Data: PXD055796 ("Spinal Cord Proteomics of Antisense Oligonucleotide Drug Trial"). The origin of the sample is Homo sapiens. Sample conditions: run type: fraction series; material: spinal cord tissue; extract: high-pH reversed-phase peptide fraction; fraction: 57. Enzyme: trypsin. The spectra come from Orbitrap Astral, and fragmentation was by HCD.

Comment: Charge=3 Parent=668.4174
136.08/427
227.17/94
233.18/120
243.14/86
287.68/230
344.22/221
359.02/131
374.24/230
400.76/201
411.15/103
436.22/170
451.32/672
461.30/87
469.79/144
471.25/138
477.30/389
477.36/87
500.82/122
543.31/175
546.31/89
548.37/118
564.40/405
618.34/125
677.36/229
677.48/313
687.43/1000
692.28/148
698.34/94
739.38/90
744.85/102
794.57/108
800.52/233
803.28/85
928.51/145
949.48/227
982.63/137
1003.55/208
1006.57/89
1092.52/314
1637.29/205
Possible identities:
1. (+304.21)-TAPLLLSYYLIK(+304.21) 99%
Mods: a TMTpro tag on the N-terminus and a TMTpro tag on K12 | Calculated monoisotopic mass: 2002.2364 Da | Matched intensity: 44% | Backbone bonds with an ion: 6 of 11 | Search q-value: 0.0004 | Protein's organism: Homo sapiens | Precursor neutral mass: 2002.230 Da
Explained peaks:
- Imm-Y, 136.08
- LL internal, 227.17
- y1, 451.32
- b2, 477.30
- y2, 564.40
- y3, 677.48
- b4, 687.43
- b5, 800.52
- b7-18, 982.63